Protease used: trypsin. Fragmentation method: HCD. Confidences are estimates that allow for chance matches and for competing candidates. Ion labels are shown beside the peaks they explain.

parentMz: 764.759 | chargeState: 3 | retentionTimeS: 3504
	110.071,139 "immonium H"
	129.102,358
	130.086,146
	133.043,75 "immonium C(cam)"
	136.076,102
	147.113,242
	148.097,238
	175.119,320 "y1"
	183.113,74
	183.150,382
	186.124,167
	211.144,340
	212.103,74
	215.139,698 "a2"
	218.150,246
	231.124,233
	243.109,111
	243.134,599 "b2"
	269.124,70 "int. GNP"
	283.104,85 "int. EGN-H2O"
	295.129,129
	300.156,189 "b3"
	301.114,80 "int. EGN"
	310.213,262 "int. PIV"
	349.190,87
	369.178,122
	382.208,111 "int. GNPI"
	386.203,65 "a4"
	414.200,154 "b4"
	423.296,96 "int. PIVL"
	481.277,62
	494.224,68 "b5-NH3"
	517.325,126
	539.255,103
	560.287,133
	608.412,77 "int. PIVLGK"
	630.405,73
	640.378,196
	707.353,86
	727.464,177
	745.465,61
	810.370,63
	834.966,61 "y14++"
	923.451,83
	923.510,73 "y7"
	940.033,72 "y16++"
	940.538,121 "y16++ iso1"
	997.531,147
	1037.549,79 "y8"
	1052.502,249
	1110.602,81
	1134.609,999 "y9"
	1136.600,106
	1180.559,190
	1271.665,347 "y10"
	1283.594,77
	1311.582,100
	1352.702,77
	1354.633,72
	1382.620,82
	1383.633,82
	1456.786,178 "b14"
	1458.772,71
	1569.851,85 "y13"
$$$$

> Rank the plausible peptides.
LEGNPIVLGKHPNSFIC[+57.0215]LKR
Assignment confidence: confident, 99%
Not ruled out: none

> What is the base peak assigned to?
The ion y9 accounts for m/z 1134.609: the last 9 residues (PNSFICLKR), charge 1+.

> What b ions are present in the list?
b2, b3, b4 and b14.

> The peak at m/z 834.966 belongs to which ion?
m/z 834.966 is identified as y14++, representing the last 14 residues (VLGKHPNSFICLKR), charge 2+.